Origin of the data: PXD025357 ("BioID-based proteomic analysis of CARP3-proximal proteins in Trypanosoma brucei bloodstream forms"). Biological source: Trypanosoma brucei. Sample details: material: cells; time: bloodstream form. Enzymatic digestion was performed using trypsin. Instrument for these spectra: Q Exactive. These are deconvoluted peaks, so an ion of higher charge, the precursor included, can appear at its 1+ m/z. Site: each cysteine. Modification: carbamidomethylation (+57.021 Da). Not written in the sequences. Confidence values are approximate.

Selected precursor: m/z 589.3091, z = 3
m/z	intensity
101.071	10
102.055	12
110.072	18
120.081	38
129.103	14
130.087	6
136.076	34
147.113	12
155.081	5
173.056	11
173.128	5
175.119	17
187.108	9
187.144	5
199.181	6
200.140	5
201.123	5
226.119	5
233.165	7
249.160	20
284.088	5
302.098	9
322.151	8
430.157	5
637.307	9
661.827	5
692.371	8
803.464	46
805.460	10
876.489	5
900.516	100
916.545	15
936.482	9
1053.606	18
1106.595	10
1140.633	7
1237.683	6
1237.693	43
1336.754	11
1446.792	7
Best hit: DGEQVPSHISSELVIR, probability 0.99
Modifications: none
Cleavages seen: 9 of 15
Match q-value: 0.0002
From protein: Adenylate kinase, putative (Tb05.6E7.1020, Q57U69)
Location: 106-121
Protein's organism: Trypanosoma brucei
Neutral mass: 1764.905 Da
Order not shown by the fragments: D1-G2, S10-I15
Labelled peaks: 101.071 (immonium Q) | 102.055 (immonium E) | 110.072 (immonium H) | 173.056 (b2) | 175.119 (y1) | 284.088 (b3-H2O) | 302.098 (b3) | 322.151 (int. PSH) | 430.157 (b4) | 803.464 (y7) | 916.545 (y8) | 1053.606 (y9) | 1140.633 (y10) | 1237.693 (y11) | 1336.754 (y12) | 1446.792 (y13-H2O)